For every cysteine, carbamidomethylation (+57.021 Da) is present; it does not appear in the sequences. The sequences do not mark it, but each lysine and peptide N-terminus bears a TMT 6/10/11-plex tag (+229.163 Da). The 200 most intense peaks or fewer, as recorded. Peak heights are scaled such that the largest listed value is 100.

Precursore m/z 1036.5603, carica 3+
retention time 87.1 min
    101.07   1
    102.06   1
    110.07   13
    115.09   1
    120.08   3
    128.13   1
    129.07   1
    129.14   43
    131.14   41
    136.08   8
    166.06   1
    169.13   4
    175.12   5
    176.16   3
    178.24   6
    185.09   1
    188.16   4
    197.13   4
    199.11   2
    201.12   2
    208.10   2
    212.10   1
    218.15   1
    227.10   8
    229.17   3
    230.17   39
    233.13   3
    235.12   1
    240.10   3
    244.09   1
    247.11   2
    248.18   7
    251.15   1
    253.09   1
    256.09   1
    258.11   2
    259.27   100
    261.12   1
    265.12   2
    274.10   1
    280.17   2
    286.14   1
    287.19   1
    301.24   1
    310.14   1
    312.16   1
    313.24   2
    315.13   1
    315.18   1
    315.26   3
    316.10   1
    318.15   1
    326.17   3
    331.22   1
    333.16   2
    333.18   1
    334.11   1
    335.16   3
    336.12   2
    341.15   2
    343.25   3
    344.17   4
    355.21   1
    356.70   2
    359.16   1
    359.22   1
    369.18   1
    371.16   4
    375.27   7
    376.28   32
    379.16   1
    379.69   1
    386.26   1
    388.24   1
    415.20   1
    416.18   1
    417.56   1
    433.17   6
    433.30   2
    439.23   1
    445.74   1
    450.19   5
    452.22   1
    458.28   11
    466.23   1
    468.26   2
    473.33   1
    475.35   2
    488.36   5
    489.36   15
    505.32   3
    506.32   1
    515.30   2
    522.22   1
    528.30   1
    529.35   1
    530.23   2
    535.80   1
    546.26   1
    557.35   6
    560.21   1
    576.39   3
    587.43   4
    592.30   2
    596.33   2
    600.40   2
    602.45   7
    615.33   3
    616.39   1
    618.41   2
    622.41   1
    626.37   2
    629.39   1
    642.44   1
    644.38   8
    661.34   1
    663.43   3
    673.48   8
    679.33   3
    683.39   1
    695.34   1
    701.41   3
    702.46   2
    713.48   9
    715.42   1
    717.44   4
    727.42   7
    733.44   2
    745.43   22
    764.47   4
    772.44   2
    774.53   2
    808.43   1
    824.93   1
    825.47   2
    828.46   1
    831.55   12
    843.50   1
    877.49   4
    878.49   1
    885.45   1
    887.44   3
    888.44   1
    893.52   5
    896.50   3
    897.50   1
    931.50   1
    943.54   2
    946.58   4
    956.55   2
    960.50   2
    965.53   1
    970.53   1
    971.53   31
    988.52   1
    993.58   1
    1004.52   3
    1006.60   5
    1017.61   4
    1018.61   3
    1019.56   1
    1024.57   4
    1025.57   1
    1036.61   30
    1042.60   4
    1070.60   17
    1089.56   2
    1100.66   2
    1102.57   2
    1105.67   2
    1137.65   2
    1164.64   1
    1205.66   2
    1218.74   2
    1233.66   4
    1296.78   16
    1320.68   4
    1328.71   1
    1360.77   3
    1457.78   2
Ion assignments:
* 376.28 = y1 +K
* 489.36 = y2 +I
* 602.45 = y3 +I
* 673.48 = y4 +A
* 774.53 = y5 +T
* 831.55 = y6 +G
* 946.58 = y7 +D
* 1017.61 = y8 +A
* 1164.64 = y9 +M[+15.9949]
* 1360.77 = y11 +PV
* 343.25 = b1 +L
* 458.28 = b2 +D
* 557.35 = b3 +V
* 644.38 = b4 +S
* 745.43 = b5 +T
* 971.53 = b7 +PE
* 1070.60 = b8 +V
* 1233.66 = b9 +Y
* 1100.66 = y9-CH4SO
* 1296.78 = y11-CH4SO
* 626.37 = b4-H2O
* 727.42 = b5-H2O
* 315.26 = a1
* 529.35 = a3
* 616.39 = a4
* 717.44 = a5
* 943.54 = a7
* 1042.60 = a8
* 1205.66 = a9
* 244.09 = int(ADG)
* 256.09 = int(DGT-H2O)
* 274.10 = int(DGT)
* 286.14 = int(STP)
* 315.13 = int(EQG)
* 318.15 = int(VM[+15.9949]A)
* 326.17 = int(PEV)
* 334.11 = int(M[+15.9949]AD)
* 341.15 = int(TEQ-H2O)
* 344.17 = int(PVM[+15.9949])
* 359.16 = int(TEQ)
* 415.20 = int(PVM[+15.9949]A)
* 416.18 = int(TEQG)
* 433.17 = int(VM[+15.9949]AD)
* 522.22 = int(YTEQ)
* 530.23 = int(PVM[+15.9949]AD)
* 101.07 = imm(Q)
* 102.06 = imm(E)
* 136.08 = imm(Y)
* 230.17 = intact tag
* 128.13 = tag reporter
* 129.14 = tag reporter
* 131.14 = tag reporter
Top hit: LDVSTPEVYTEQGVPVM[+15.9949]ADGTAIIK
Assignment confidence: almost certain, 99%
Alternatives: none in contention
Elemental formula: C132[13C]8H229N29[15N]2O45S; Error: +2.5 ppm; Explained intensity: 49%; Protein: Flotillin-like protein FloT (floT, O32076); Protein positions: 84-108; Order not fixed by the main ion series: P6-E7, T10-V14, P15-V16

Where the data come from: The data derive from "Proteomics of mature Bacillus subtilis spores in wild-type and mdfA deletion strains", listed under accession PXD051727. organism=Bacillus subtilis PY79. Digestion enzyme: trypsin. Source instrument: Orbitrap Fusion.